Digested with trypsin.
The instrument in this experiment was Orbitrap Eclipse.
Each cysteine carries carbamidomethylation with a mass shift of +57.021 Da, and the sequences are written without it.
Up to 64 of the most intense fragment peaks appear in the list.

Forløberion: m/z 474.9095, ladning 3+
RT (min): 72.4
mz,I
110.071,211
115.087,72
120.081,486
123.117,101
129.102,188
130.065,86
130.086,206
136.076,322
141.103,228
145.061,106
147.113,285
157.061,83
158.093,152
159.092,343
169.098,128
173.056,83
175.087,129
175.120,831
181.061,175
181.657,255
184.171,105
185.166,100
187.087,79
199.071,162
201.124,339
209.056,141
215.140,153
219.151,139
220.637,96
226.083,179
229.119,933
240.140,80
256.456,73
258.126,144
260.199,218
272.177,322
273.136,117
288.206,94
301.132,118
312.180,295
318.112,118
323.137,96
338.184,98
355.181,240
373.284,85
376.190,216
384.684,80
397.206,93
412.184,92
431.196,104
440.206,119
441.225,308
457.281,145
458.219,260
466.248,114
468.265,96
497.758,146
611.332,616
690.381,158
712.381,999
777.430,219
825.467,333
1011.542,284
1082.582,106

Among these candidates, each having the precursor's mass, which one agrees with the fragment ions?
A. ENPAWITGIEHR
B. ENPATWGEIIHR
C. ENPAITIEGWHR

(A)

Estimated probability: 99%
Identified fragments: 110.071 -> imm(H), 158.093 -> y1-NH3, 159.092 -> imm(W), 175.120 -> y1, 226.083 -> b2-H2O, 312.180 -> y2, 323.137 -> b3-H2O, 355.181 -> int. PAW, 412.184 -> b4, 441.225 -> y3, 468.265 -> int. PAWI, 497.758 -> y8-NH3 2+, 611.332 -> y5, 712.381 -> y6, 825.467 -> y7, 1011.542 -> y8, 1082.582 -> y9